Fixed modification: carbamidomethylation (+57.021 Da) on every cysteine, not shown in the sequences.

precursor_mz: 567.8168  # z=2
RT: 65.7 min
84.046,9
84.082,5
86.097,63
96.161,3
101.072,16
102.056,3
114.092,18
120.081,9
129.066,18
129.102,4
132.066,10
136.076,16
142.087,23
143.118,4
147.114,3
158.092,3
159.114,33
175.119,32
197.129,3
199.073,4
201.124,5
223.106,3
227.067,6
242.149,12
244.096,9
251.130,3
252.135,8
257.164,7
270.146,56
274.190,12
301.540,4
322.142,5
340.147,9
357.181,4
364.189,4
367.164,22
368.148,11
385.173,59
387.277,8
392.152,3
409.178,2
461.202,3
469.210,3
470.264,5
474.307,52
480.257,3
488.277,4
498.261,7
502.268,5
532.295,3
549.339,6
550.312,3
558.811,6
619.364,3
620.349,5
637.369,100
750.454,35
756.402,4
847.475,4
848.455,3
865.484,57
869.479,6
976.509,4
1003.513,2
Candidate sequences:
* [+27.9949]-LQDLYSIVR [80%]
* something else [20%]
Fragment ions: y1+ +R (175.12), y2+ +V (274.19), y3+ +I (387.28), y4+ +S (474.31), y5+ +Y (637.37), y6+ +L (750.45), y7+ +D (865.48), b1+ +[+27.9949]-L (142.09), b2+ +Q (270.15), b3+ +D (385.17), b4+ +L (498.26), y1-NH3+ (158.09), y2-NH3+ (257.16), y5-H2O+ (619.36), y5-NH3+ (620.35), y7-H2O+ (847.48), y7-NH3+ (848.46), y8-NH3+ (976.51), b2-H2O+ (252.14), b3-H2O+ (367.16), b3-NH3+ (368.15), a1+ (114.09), a2+ (242.15), a3+ (357.18), a4+ (470.26), precursor-H2O++ (558.81), SI internal (201.12), QD internal (244.10), LYS internal (364.19), Imm-Q-NH3 (84.05), Imm-L/I (86.10), Imm-Q (101.07), Imm-Y (136.08)

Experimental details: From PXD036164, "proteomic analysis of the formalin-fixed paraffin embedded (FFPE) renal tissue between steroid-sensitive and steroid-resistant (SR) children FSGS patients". The sample analysed here came from Homo sapiens. Experimental condition: material: kidney biopsy, formalin-fixed paraffin-embedded; clinical group: focal segmental glomerulosclerosis (children). Enzyme used for proteolysis: trypsin. Instrument: Q Exactive HF (fragmentation by HCD).